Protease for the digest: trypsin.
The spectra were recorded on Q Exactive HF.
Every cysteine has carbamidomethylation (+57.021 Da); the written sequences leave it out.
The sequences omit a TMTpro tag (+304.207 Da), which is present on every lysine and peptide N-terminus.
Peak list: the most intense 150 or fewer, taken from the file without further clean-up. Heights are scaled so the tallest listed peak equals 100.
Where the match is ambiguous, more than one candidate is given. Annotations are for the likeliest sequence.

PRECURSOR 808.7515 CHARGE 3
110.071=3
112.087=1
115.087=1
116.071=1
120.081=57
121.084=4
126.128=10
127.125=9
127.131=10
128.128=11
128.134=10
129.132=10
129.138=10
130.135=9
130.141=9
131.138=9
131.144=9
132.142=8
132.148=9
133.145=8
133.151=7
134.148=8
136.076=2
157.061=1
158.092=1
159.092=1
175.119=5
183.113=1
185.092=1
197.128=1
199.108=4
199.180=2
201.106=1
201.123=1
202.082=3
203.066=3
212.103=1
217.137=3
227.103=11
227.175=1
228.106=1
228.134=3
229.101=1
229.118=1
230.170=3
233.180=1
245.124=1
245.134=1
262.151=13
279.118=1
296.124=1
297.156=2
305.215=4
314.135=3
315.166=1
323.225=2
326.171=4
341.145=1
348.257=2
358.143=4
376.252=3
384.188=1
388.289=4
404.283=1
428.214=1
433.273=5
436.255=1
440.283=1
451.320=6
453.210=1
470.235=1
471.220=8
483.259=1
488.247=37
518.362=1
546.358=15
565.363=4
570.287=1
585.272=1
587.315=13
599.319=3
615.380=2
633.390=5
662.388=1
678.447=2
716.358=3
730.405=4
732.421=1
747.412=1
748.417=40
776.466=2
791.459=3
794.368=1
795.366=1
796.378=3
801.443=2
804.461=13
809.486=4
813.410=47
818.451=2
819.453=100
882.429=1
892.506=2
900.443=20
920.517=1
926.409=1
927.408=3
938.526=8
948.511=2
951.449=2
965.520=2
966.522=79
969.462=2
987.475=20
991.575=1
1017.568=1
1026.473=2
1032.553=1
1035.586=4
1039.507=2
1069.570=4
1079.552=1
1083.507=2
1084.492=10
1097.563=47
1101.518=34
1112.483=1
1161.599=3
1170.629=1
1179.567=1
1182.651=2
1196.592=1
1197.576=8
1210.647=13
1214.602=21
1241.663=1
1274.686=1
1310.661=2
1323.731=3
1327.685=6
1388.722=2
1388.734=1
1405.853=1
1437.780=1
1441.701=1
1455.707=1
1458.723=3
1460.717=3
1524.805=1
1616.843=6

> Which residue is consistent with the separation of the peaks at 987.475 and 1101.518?
The gap is 114.043, which matches asparagine (N), residue mass 114.043.

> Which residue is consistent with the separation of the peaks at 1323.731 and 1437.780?
The residue mass of asparagine (N) is 114.043, which matches the gap of 114.049.

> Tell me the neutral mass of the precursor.
Neutral mass: 2423.233 Da; formula: (m/z − 1.00728) × 3.

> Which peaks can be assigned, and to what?
y1 = 175.119; y2 = 262.151; y4 = 488.247; y5 = 587.315; y6 = 716.358; y7 = 813.410; y8 = 900.443; y9 = 987.475; y10 = 1101.518; y11 = 1214.602; y12 = 1327.685; y13 = 1458.723; b1 = 376.252; b2 = 433.273; b3 = 546.358; b4 = 633.390; b5 = 748.417; b6 = 819.453; b7 = 966.522; b8 = 1097.563; b9 = 1210.647; b10 = 1323.731; b11 = 1437.780; b12 = 1524.805; y1-NH3 = 158.092; y2-NH3 = 245.124; y4-H2O = 470.235; y4-NH3 = 471.220; y5-NH3 = 570.287; y7-NH3 = 796.378; y8-H2O = 882.429; y9-H2O = 969.462; y10-H2O = 1083.507; y10-NH3 = 1084.492; y11-H2O = 1196.592; y11-NH3 = 1197.576; y12-NH3 = 1310.661; y13-NH3 = 1441.701; b4-H2O = 615.380; b5-H2O = 730.405; b6-H2O = 801.443; b7-H2O = 948.511; b8-H2O = 1079.552; a1 = 348.257; a3 = 518.362; a6 = 791.459; a7 = 938.526; a8 = 1069.570; a9 = 1182.651; internal-LS-H2O = 183.113; internal-SP = 185.092; internal-VP = 197.128; internal-PE-CO = 199.108; internal-IL-CO = 199.180; internal-LS = 201.123; internal-NS = 202.082; internal-SD = 203.066; internal-MI-CO = 217.137; internal-PE = 227.103; internal-IL = 227.175; internal-LN = 228.134; internal-EV = 229.118; internal-MI = 245.134; internal-FM = 279.118; internal-SPE-H2O = 296.124; internal-LNS-H2O = 297.156; internal-SPE = 314.135; internal-LNS = 315.166; internal-PEV = 326.171; imm. R-NH3 = 112.087; imm. F = 120.081; whole tag = 305.215; tag reporter = 126.128; tag reporter = 127.125; tag reporter = 127.131; tag reporter = 128.128; tag reporter = 128.134; tag reporter = 129.132; tag reporter = 129.138; tag reporter = 130.135; tag reporter = 130.141; tag reporter = 131.138; tag reporter = 131.144; tag reporter = 132.142; tag reporter = 132.148; tag reporter = 133.145; tag reporter = 133.151; tag reporter = 134.148; imm. F M+1 = 121.084; internal-PE M+1 = 228.106

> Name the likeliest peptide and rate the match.
AGLSDAFMILNSSPEVPESR (high)

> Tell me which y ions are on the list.
y1, y2, y4, y5, y6, y7, y8, y9, y10, y11, y12 and y13.

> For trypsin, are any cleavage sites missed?
Count: 0.

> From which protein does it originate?
Plexin domain containing 1 (Plxdc1, D3ZEE4), residues 332 to 351.

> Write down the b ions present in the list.
b1, b2, b3, b4, b5, b6, b7, b8, b9, b10, b11 and b12.